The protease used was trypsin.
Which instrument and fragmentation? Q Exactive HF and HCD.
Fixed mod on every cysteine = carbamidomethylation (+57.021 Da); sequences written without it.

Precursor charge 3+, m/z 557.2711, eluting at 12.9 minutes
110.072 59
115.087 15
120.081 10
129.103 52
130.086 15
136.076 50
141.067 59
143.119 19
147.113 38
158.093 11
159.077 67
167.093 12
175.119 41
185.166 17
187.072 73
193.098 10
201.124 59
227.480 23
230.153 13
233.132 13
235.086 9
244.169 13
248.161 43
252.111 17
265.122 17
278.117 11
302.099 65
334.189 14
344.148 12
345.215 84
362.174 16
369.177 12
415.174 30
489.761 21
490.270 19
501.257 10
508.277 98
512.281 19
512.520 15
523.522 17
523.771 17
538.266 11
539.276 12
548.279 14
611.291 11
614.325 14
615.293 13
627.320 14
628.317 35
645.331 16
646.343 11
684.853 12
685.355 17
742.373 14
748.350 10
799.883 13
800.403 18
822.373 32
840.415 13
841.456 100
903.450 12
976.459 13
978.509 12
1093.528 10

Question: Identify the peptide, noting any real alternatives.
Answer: ADDIYNHPVHPYTK
Est. probability: 99%

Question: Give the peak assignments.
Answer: imm H (110.072) | y1-H2O (129.103) | y1-NH3 (130.086) | imm Y (136.076) | y1 (147.113) | a2 (159.077) | b2 (187.072) | y2-H2O (230.153) | y2 (248.161) | int(NH) (252.111) | b3 (302.099) | int(HPV) (334.189) | int(DDI) (344.148) | int(PYT) (362.174) | b7^2 (415.174) | y8^2 (489.761) | y4-H2O (490.270) | y4 (508.277) | y9-NH3^2 (538.266) | y5-H2O (627.320) | y10^2 (628.317) | y5 (645.331) | y11^2 (684.853) | y11^2+i (685.355) | y12^2 (742.373) | y13^2 (799.883) | y7 (841.456) | y8 (978.509)